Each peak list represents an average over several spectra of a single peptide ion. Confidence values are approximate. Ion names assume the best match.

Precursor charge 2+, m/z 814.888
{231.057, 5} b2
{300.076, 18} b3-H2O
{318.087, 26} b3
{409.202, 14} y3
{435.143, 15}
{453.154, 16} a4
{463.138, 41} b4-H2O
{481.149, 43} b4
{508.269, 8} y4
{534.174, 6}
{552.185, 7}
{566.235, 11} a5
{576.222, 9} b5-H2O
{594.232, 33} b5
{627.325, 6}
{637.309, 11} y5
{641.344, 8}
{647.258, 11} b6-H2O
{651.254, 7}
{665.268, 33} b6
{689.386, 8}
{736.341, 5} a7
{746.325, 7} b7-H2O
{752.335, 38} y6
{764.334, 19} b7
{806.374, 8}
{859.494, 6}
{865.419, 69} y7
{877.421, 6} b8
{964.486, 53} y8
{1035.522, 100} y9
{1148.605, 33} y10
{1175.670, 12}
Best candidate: DDSYIAVLDEVFDK
Probability correct: 99%
Also possible: none close
Mods: none | Explained intensity: 88% | Taxon: Zea mays

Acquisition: This sample is of Zea mays origin. Frag. method: CID.